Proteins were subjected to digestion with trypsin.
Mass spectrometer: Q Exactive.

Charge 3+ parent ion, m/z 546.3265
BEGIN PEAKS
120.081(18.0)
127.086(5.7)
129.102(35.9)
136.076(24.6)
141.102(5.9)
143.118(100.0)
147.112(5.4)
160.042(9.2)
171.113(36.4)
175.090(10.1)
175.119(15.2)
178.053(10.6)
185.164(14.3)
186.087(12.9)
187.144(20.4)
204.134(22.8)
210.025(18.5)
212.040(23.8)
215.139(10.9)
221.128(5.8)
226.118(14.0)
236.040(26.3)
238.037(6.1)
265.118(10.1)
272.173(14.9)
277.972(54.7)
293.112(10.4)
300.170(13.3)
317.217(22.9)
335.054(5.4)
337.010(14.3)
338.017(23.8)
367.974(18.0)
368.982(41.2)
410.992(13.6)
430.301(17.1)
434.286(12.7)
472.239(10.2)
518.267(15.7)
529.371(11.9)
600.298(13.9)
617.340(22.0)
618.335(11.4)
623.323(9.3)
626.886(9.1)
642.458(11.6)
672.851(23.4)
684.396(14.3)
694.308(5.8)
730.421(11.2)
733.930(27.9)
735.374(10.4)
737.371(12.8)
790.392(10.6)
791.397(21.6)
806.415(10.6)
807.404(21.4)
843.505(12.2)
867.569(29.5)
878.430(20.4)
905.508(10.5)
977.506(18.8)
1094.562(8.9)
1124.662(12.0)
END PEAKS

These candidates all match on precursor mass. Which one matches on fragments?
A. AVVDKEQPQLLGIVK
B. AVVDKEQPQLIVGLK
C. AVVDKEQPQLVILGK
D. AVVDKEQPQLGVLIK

The peptide is AVVDKEQPQLVILGK (C). Matches among the b and y ions: 10 for A, 11 for B, 13 for C and 11 for D.

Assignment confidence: 99%
What each peak is:
mz,ion
129.10,y1-H2O
143.12,a2
147.11,y1
171.11,b2
204.13,y2
317.22,y3
430.30,y4
434.29,y8++
472.24,int VDKE
529.37,y5
626.89,y11++
642.46,y6
684.40,y12++
733.93,y13++
867.57,y8
977.51,b9-H2O
1124.66,y10